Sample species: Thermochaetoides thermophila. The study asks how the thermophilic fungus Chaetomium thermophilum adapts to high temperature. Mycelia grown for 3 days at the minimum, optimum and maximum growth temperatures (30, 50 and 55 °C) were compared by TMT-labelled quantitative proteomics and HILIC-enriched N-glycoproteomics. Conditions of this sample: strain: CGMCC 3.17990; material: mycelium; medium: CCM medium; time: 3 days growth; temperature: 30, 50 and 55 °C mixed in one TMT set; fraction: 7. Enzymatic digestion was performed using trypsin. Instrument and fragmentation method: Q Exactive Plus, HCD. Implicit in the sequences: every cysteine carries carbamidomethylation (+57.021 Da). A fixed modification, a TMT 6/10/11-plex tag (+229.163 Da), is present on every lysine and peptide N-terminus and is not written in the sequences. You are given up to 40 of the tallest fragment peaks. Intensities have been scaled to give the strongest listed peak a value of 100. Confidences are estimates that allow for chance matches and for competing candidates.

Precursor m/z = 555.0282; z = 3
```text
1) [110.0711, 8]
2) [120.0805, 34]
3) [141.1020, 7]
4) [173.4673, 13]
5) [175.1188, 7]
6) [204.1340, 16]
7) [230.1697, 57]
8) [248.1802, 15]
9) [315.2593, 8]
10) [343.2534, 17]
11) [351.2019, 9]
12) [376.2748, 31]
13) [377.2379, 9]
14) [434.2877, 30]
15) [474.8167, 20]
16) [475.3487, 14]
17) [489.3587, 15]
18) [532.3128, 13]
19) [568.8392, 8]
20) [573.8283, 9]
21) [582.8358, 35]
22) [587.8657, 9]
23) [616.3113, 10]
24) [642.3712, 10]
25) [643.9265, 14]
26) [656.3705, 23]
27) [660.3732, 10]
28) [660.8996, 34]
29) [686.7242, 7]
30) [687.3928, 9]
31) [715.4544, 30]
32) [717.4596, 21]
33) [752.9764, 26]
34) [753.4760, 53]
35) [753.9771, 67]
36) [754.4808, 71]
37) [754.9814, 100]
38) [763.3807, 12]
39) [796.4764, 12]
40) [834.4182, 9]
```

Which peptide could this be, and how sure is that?
FLTKPELK [98%]

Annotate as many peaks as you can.
cleaved tag = 230.1697 | imm. F = 120.0805 | y1 = 376.2748 | y4 = 715.4544 | b4(2+) = 474.8167 | y2 = 489.3587 | y7(2+) = 643.9265 | b6(2+) = 587.8657 | b1 = 377.2379

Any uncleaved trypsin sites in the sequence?
None present.

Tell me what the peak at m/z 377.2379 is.
The signal at m/z 377.2379 corresponds to b1, namely the first residue (F), charge 1+.